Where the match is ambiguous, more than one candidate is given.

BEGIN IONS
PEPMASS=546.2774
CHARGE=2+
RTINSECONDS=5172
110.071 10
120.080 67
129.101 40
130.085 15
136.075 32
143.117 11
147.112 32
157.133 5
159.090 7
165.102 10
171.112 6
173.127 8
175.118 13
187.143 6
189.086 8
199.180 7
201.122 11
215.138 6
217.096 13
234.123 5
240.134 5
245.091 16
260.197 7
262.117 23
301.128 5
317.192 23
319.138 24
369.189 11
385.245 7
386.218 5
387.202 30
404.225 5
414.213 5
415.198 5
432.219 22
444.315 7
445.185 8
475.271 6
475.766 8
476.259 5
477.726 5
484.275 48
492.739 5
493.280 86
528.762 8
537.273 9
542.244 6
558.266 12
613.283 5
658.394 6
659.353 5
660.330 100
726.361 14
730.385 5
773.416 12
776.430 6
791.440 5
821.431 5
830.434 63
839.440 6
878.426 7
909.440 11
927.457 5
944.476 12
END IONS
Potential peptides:
1. FNGIDLDAAR - secure
Modifications: none
Molecular formula: C47H74N14O16
Theoretical neutral mass: 1090.5407 Da
Precursor error: -0.4 ppm
Explained intensity: 44%
Stretches of unproven order: D5-L6
Fragment assignments:
- y1+, 175.12
- y3+, 317.19
- y7+, 773.42
- y8+, 830.43
- y9+, 944.48
- b2+, 262.12
- b3+, 319.14
- b4+, 432.22
- b6+, 660.33
- y9-NH3+, 927.46
- b2-NH3+, 245.09
- b3-H2O+, 301.13
- b4-H2O+, 414.21
- b4-NH3+, 415.20
- a2+, 234.12
- a4+, 404.23
- precursor-H2O++, 537.27
- int GI-CO, 143.12
- int GI, 171.11
- imm. F, 120.08

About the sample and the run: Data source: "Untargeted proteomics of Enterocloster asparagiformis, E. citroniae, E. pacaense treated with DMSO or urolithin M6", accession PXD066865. Recorded for this sample: material: cell lysate; treatment: vehicle (DMSO); time: 4 h. The protease here was trypsin. The data come from Orbitrap Fusion.